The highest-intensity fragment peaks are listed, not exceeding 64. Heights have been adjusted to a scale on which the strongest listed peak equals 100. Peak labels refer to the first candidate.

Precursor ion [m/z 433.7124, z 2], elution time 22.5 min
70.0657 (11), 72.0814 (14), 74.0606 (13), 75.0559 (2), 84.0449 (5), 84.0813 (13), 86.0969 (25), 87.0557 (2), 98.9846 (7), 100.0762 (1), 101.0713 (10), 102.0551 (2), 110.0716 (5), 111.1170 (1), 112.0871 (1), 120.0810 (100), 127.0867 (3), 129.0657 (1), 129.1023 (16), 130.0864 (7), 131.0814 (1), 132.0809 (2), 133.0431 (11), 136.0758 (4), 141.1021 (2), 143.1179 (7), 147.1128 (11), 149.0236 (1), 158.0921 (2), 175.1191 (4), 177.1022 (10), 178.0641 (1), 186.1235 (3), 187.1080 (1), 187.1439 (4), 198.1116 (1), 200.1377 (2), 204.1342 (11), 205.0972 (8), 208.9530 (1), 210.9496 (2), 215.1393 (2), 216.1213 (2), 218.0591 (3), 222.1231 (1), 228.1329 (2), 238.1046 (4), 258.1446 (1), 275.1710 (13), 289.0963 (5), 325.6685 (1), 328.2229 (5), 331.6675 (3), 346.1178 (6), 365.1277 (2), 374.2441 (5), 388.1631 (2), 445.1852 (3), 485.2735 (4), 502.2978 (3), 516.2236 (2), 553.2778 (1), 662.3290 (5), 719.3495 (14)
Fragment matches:
72.0814 → immonium V
84.0449 → immonium Q-NH3
84.0813 → immonium K-NH3
101.0713 → immonium Q
120.0810 → immonium F
129.0657 → AG internal
129.1023 → y1-H2O
130.0864 → y1-NH3
133.0431 → immonium C(cam)
147.1128 → y1
177.1022 → a2
186.1235 → y2-H2O
187.1080 → y2-NH3
200.1377 → QV-CO internal
204.1342 → y2
205.0972 → b2
218.0591 → GC(cam) internal
228.1329 → QV internal
258.1446 → y3-NH3
275.1710 → y3
289.0963 → C(cam)Q internal
331.6675 → y6²⁺
346.1178 → GC(cam)Q internal
365.1277 → b3
374.2441 → y4
388.1631 → C(cam)QV internal
445.1852 → GC(cam)QV internal
485.2735 → y5-NH3
502.2978 → y5
662.3290 → y6
719.3495 → y7
Best candidate: FGC(cam)QVAGK
Estimated confidence: 99%
Modifications: carbamidomethylation on C3; Monoisotopic mass: 865.4116 Da; Mass error: -1.6 ppm; Neutral mass: 865.410 Da; Order taken from the database: none

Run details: Digested with trypsin. MS2 fragmentation method: HCD.